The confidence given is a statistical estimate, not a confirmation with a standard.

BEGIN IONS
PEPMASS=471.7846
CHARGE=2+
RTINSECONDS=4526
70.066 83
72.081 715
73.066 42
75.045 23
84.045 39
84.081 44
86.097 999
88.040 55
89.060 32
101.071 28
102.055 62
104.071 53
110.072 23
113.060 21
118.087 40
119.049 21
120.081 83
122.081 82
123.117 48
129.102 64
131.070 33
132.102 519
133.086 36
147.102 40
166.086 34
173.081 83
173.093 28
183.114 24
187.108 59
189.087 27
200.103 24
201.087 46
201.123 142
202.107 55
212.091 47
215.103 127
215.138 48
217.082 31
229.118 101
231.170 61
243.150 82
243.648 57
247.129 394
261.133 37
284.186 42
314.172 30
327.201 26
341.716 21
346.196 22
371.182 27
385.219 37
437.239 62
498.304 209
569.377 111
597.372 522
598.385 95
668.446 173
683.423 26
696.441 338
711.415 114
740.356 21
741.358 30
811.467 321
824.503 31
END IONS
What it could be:
#1 REVIVVDL (0.75)
#2 VRIEVVDI (0.15)
#3 VLREVVDI (0.05)
More than one sequence is compatible with the scan.
Observed mass: 941.555 Da
What each peak is, assuming the first: immonium V (72.081) | immonium E-H2O (84.045) | immonium L/I (86.097) | immonium D (88.040) | immonium E (102.055) | y1 (132.102) | int. VD-CO (187.108) | int. VD (215.103) | y2-H2O (229.118) | y2 (247.129) | int. VVD (314.172) | y3 (346.196) | b3 (385.219) | b4 (498.304) | a5 (569.377) | b5 (597.372) | a6 (668.446) | b6 (696.441) | b7 (811.467)

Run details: Organism: Homo sapiens. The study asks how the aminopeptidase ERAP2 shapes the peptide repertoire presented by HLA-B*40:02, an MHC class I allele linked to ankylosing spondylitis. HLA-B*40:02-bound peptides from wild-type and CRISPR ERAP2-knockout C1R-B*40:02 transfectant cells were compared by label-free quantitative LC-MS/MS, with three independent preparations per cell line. Recorded for this sample: strain: HMy2.C1R transfected with HLA-B*40:02; material: B lymphoblastoid cells; extract: HLA class I-bound peptides (W6/32 immunoaffinity, acid elution). Protease treatment was omitted before the peptides were measured. Measured on Q Exactive (HCD).